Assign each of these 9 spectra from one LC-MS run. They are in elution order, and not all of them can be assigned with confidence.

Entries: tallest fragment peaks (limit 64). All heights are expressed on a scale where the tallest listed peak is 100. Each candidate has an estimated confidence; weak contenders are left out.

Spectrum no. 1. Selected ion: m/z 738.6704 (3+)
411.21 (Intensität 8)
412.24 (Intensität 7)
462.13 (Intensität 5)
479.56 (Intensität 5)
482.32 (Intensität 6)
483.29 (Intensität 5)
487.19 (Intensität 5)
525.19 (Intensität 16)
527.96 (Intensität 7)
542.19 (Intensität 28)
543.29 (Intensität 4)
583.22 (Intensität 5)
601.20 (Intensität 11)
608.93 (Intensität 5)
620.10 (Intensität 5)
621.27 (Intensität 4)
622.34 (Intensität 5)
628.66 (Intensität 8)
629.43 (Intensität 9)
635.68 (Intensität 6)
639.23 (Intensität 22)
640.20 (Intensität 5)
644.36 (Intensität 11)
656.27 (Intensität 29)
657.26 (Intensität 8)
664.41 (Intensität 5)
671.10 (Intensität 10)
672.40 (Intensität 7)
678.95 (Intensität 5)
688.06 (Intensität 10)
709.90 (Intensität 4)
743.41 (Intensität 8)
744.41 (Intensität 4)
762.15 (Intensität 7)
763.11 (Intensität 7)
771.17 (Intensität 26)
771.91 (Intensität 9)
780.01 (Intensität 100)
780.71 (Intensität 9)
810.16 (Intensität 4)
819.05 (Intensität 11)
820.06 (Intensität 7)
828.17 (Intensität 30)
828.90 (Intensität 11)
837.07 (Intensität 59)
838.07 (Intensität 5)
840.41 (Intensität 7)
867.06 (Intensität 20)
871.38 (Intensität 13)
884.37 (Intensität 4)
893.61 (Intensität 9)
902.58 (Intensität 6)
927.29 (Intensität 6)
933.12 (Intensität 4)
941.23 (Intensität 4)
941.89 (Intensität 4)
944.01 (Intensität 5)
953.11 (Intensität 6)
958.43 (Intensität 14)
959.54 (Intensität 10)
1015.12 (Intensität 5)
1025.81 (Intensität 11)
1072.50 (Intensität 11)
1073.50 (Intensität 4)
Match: N[+0.9840]AQNINPSSSQNSQNFATYK
Match confidence: weak, 40%
Other candidates: NAQN[+0.9840]INPSSSQNSQNFATYK (very weak, 35%); NAQ[+0.9840]NINPSSSQNSQNFATYK (very weak, 25%)
The fragments leave the site open.
Assigned peaks (top candidate): y3 = 411.21, y4 = 482.32, y6 = 743.41, y7 = 871.38, y8 = 958.43, y9 = 1072.50, y10^2 = 601.20, y11^2 = 644.36, y12^2 = 688.06, y14^2 = 780.01, y15^2 = 837.07, b5 = 542.19, b6 = 656.27, b8 = 840.41, b16^2 = 867.06, b5-NH3 = 525.19, b6-NH3 = 639.23, y16^2 or b17-H2O^2 = 893.61, b5 iso1 = 543.29, b6-NH3 iso1 = 640.20, b6 iso1 = 657.26, y6 iso1 = 744.41, y8 iso1 = 959.54, y9 iso1 = 1073.50

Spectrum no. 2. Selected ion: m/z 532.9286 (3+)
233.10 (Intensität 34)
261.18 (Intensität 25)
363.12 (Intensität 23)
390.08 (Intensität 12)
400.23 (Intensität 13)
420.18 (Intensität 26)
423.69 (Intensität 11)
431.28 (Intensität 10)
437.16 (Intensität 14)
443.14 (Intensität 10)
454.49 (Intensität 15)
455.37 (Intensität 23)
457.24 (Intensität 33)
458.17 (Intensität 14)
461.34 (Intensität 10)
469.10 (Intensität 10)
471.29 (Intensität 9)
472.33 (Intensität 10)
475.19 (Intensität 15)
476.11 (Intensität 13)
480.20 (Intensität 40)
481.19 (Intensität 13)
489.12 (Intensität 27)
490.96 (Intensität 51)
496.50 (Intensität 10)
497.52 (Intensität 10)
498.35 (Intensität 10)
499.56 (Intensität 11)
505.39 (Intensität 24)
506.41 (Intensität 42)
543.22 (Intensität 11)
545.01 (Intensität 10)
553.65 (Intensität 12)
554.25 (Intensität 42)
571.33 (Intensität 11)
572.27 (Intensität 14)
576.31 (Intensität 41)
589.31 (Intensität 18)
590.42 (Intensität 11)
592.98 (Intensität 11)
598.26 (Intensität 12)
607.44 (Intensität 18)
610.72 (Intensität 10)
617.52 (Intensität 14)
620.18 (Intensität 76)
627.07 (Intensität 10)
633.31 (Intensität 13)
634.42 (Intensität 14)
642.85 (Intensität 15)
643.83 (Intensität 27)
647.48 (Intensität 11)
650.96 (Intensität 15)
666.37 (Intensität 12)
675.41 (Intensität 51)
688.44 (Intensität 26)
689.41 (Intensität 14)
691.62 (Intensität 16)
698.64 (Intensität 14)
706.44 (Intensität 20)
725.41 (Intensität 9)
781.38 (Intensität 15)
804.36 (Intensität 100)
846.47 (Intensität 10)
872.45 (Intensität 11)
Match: QTEIAYGTLEAGS[+27.9949]TK
Match confidence: moderate, 75%
Other candidates: QTEIAYGTLEAGST[+27.9949]K (very weak, 15%)
The fragments leave the site open.
Assigned peaks (top candidate): y3 = 363.12, y4 = 420.18, y5 = 490.96, y6 = 620.18, b4 = 472.33, b5 = 543.22, b6 = 706.44, b9^2 = 489.12, b11^2 = 589.31, b13^2 = 675.41, b9-H2O^2 = 480.20, b10^2 or y11-H2O^2 = 554.25

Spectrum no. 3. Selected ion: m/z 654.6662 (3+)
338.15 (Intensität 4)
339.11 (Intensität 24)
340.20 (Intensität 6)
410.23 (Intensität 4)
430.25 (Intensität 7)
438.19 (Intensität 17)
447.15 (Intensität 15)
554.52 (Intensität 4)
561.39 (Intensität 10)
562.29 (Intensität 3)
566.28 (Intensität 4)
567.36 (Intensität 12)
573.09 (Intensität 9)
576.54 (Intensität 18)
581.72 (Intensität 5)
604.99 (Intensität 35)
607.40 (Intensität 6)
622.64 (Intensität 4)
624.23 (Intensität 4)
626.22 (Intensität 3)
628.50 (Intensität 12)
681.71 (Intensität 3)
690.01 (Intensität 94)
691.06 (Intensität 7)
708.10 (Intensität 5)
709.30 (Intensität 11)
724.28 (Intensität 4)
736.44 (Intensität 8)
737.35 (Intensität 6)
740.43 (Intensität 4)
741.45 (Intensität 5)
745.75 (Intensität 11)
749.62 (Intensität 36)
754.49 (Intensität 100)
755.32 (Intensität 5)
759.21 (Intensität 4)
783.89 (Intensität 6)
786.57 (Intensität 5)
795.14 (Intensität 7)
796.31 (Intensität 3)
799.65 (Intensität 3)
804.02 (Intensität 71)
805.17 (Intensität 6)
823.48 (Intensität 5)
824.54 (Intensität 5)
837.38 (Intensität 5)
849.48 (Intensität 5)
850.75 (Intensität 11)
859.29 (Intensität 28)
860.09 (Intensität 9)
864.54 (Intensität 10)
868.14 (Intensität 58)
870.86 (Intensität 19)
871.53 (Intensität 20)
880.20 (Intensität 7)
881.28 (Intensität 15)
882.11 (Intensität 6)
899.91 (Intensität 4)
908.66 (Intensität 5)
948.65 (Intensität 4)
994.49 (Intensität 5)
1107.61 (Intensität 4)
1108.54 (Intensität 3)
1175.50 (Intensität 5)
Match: QVQVEGLSGNIKFDQN[+0.9840]GK
Match confidence: strong, 90%
Other candidates: QVQVEGLSGNIKFDQ[+0.9840]NGK (very weak, 5%)
The fragments leave the site open.
Assigned peaks (top candidate): y4 = 447.15, y6 = 709.30, y7 = 837.38, y10^2 = 561.39, y11^2 = 604.99, y13^2 = 690.01, y15^2 = 804.02, y16^2 = 868.14, b3-H2O = 338.15, b3-NH3 = 339.11, b4-NH3 = 438.19, b5-H2O = 566.28, b5-NH3 = 567.36, b7-H2O = 736.44, b8-H2O = 823.48, b10-H2O = 994.49, b11-H2O = 1107.61, b14-H2O^2 = 749.62, b16-H2O^2 = 870.86, b7 or y14^2 = 754.49, b11-H2O iso1 = 1108.54

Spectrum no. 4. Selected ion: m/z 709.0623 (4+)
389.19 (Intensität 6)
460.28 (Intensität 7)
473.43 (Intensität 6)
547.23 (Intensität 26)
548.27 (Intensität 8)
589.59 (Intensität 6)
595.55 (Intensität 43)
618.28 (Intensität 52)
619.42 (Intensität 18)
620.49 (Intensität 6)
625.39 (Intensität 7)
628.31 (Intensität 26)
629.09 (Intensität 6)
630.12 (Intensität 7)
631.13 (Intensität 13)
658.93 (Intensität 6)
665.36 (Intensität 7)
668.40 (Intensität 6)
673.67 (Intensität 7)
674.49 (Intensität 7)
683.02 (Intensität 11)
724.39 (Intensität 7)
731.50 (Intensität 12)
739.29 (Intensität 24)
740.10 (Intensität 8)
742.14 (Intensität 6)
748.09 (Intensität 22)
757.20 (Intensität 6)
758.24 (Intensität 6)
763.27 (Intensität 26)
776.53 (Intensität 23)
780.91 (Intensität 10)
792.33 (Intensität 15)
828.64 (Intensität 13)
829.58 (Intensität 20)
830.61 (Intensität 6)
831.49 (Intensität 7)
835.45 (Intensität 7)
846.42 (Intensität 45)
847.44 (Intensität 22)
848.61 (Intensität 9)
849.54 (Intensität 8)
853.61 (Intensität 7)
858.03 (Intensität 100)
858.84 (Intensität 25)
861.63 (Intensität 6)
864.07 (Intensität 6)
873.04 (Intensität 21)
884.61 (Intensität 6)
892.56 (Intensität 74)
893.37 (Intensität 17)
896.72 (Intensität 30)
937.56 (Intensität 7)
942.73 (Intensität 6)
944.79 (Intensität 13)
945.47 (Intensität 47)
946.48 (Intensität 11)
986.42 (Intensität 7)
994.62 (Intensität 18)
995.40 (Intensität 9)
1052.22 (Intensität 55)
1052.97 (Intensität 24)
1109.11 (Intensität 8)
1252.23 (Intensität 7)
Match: NHEMFEGNDKYEGYC[+71.0371]VDLASEIAK
Match confidence: moderate, 65%
Other candidates: n/a
Assigned peaks: y4 = 460.28, y5 = 547.23, y6 = 618.28, y7 = 731.50, y8 = 846.42, y9 = 945.47, y9^2 = 473.43, b12^2 = 748.09, b13^2 = 776.53, b14^2 = 858.03, b15^2 = 944.79, b16^2 = 994.62, b17^2 = 1052.22, b19^3 = 763.27, b20^3 = 792.33, b21^2 = 1252.23, b22^3 = 873.04, b23^3 = 896.72, a5 = 631.13, y5 iso1 = 548.27, y6 iso1 = 619.42, y8 iso1 = 847.44, y9 iso1 = 946.48

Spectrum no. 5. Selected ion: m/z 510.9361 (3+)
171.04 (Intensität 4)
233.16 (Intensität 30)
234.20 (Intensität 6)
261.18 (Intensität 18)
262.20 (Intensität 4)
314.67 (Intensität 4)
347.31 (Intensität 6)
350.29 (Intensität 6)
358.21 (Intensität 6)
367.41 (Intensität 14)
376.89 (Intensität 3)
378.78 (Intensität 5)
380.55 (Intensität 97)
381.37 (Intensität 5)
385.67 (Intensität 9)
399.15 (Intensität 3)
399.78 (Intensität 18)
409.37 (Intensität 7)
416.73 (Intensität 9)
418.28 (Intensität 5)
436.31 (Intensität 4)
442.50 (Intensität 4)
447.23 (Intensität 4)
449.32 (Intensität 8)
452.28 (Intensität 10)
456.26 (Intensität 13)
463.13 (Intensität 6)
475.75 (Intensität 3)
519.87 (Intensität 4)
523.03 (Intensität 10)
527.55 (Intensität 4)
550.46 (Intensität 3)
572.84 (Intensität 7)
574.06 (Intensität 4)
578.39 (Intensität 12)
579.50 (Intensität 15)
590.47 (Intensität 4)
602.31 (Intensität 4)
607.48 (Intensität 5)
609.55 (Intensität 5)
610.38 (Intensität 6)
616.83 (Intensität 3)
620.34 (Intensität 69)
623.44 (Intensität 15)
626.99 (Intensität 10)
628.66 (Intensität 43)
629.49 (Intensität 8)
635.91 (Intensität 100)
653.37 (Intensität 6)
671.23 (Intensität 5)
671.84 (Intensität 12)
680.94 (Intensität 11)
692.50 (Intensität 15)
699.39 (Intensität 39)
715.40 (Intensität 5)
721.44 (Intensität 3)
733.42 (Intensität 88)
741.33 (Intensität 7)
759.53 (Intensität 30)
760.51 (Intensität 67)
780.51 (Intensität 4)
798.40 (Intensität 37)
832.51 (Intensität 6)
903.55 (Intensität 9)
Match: GLS[+27.9949]TLQAVLDSAAEK
Match confidence: moderate, 70%
Other candidates: [+27.9949]-GLSTLQAVLDSAAEK (very weak, 15%)
The fragments leave the site open.
Assigned peaks (top candidate): y3 = 347.31, y4 = 418.28, y6 = 620.34, y7 = 733.42, y7^2 = 367.41, y8 = 832.51, y8^2 = 416.73, y9 = 903.55, y9^2 = 452.28, y11^2 = 572.84, y12^2 = 623.44, y13^2 = 680.94, b7 = 699.39, b7^2 = 350.29, b8 = 798.40, b8^2 = 399.78, b9^2 = 456.26, b13^2 = 628.66, y6-H2O = 602.31, y7-H2O = 715.40, y13-H2O^2 = 671.84, b6-H2O = 610.38

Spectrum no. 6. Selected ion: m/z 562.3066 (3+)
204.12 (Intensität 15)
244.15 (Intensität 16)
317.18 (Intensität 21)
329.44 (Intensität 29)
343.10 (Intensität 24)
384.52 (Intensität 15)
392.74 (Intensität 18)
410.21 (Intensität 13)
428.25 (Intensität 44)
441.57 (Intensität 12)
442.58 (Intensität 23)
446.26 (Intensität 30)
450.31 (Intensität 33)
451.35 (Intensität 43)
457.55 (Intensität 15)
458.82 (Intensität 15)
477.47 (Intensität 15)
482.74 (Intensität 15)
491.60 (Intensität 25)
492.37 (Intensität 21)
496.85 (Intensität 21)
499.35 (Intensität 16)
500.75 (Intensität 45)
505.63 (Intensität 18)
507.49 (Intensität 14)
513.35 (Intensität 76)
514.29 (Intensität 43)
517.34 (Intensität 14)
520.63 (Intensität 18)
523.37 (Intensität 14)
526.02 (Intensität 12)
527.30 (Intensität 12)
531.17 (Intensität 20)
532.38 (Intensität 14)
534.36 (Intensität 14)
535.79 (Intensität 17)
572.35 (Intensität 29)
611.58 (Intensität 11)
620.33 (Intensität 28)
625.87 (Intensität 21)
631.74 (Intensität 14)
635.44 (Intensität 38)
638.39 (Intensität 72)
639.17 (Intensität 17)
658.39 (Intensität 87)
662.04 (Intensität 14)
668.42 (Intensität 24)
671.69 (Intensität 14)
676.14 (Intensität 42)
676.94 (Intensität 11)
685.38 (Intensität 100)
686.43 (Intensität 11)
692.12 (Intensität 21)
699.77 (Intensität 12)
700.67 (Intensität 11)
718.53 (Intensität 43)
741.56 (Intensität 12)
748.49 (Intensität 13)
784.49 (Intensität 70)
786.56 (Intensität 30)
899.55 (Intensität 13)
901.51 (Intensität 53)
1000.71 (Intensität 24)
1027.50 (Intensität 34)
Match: DKVNDIVDQVIT[+27.9949]IGK
Match confidence: strong, 90%
Other candidates: n/a
Assigned peaks: y2 = 204.12, y3 = 317.18, y4 = 446.26, y6 = 658.39, y7 = 786.56, y8 = 901.51, y8^2 = 451.35, y9 = 1000.71, y9^2 = 500.75, b2 = 244.15, b5 = 572.35, b6 = 685.38, b7 = 784.49, b7^2 = 392.74, b8 = 899.55, b8^2 = 450.31, b9 = 1027.50, b11^2 = 620.33, b13^2 = 741.56, b6^2 or b3 = 343.10, b6 iso1 = 686.43

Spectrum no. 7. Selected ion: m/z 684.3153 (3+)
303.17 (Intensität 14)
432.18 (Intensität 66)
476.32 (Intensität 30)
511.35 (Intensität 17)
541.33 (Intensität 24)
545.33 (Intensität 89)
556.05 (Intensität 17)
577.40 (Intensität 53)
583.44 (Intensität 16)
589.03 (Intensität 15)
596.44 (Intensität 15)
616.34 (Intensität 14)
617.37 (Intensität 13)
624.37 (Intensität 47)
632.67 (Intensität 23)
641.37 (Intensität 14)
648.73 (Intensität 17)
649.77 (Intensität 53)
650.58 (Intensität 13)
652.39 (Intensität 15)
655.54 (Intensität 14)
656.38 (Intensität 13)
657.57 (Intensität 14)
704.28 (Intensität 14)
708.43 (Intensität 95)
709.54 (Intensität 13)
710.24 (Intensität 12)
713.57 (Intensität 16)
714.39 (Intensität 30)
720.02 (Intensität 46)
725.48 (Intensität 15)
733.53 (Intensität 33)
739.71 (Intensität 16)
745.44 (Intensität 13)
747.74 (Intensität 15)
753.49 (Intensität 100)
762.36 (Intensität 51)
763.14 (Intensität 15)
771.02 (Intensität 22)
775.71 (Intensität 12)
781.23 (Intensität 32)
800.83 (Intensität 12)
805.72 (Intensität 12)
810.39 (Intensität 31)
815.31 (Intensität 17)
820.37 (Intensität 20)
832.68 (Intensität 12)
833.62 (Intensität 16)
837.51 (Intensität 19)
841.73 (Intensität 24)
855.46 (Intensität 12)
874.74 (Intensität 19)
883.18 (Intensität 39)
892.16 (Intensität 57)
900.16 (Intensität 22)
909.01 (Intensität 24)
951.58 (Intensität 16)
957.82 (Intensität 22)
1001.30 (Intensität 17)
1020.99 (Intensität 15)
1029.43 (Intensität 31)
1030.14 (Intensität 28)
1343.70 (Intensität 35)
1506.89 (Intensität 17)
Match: YAYLLES[+27.9949]TMNEYIEQR
Match confidence: weak, 60%
Other candidates: YAYLLEST[+27.9949]MNEYIEQR (very weak, 30%)
The fragments leave the site open.
Assigned peaks (top candidate): y2 = 303.17, y3 = 432.18, y4 = 545.33, y5 = 708.43, y6 = 837.51, y7 = 951.58, y10^2 = 649.77, y11^2 = 714.39, y12^2 = 771.02, y14^2 = 909.01, b4 = 511.35, b5 = 624.37, b6 = 753.49, b11 = 1343.70, b13^2 = 810.39, y9-H2O^2 = 583.44, y7^2 or b8-H2O^2 = 476.32, y5 iso1 = 709.54

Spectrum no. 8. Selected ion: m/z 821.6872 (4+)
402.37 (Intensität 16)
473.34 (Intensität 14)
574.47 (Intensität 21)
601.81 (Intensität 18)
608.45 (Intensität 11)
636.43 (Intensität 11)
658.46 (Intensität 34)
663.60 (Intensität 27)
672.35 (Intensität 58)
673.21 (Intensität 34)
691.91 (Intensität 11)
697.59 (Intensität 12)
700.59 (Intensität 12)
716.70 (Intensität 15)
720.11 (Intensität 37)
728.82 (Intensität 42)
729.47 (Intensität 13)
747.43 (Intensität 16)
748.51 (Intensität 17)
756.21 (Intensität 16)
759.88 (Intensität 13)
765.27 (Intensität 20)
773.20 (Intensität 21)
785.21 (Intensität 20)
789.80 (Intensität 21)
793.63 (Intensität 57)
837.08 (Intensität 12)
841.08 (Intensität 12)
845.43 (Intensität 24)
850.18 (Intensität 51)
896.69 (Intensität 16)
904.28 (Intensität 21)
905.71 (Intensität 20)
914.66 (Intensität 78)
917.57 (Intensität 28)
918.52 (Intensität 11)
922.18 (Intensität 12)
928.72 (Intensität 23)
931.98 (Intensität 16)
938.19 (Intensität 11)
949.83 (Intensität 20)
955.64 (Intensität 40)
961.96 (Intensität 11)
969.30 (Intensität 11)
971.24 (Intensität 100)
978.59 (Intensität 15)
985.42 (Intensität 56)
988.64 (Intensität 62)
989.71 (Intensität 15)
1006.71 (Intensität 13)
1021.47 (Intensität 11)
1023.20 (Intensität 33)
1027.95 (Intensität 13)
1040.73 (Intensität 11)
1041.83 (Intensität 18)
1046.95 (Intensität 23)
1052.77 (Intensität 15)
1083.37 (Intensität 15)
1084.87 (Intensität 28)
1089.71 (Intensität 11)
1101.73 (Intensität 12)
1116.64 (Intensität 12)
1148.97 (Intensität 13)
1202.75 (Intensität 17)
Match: RLSNVS[+27.9949]SSGSINLLESPQLATLAEDVTAALAK
Match confidence: very weak, 5%
Other candidates: RLS[+27.9949]NVSSSGSINLLESPQLATLAEDVTAALAK (very weak, 5%); RLSNVSS[+27.9949]SGSINLLESPQLATLAEDVTAALAK (very weak, 5%); RLSNVSSS[+27.9949]GSINLLESPQLATLAEDVTAALAK (very weak, 5%)
The fragments leave the site open.
Assigned peaks (top candidate): y4 = 402.37, y5 = 473.34, y6 = 574.47, y9 = 917.57, y10 = 988.64, y11 = 1101.73, y12 = 1202.75, y17^2 = 850.18, y18^2 = 914.66, y19^2 = 971.24, y20^2 = 1027.95, y21^2 = 1084.87, b11 = 1116.64, b13^2 = 672.35, b14^2 = 728.82, b15^2 = 793.63, b16^2 = 837.08, b18^2 = 949.83, b20^2 = 1041.83, b22^2 = 1148.97, y9 iso1 = 918.52, y10 iso1 = 989.71

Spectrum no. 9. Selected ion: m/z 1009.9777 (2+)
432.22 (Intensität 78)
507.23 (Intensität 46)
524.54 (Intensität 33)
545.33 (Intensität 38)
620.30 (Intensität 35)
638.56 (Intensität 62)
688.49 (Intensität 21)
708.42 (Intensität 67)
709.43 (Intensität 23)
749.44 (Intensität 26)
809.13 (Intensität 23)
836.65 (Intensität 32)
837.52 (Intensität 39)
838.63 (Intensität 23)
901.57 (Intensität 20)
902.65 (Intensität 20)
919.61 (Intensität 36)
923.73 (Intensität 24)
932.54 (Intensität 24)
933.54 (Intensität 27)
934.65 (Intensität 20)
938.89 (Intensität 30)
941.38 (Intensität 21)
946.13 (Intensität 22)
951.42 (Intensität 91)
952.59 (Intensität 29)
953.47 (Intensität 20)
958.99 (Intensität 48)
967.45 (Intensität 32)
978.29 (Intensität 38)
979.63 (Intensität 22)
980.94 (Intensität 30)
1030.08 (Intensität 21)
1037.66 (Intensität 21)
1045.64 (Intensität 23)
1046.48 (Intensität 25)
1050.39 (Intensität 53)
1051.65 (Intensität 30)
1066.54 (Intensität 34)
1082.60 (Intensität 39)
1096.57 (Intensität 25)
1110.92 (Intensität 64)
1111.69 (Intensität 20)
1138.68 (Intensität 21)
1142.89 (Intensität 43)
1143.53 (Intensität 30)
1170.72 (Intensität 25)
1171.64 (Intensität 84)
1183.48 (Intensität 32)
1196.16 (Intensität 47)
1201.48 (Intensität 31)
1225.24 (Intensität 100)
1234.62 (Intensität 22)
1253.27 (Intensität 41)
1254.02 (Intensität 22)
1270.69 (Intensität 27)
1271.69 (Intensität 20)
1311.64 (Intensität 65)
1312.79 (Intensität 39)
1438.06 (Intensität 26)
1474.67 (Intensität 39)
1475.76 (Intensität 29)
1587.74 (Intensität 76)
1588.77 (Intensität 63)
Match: [+27.9949]-FAFLLESTMNEYIEQR
Match confidence: strong, 90%
Other candidates: n/a
Assigned peaks: y3 = 432.22, y4 = 545.33, y5 = 708.42, y6 = 837.52, y7 = 951.42, y8 = 1082.60, y9 = 1183.48, y10 = 1270.69, b4 = 507.23, b5 = 620.30, b6 = 749.44, b11 = 1311.64, b12 = 1474.67, b13 = 1587.74, y7-H2O = 933.54, y5 iso1 = 709.43, y6 iso1 = 838.63, y7-H2O iso1 = 934.65, y7 iso1 = 952.59, y10 iso1 = 1271.69, b11 iso1 = 1312.79, b12 iso1 = 1475.76, b13 iso1 = 1588.77

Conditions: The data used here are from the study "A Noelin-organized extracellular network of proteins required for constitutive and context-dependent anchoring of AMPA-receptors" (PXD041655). Species in the dataset: Mus musculus and Rattus norvegicus. The sample: method: Orbitrap Elite, nanoLC-MS/MS, CID top-10, positive; genotype: wild type; treatment: affinity purification with anti-GluA1-4 antibody mix. Protein digestion was performed with trypsin. For these spectra the fragmentation method was CID. Fragment m/z values are accurate only to about 0.5.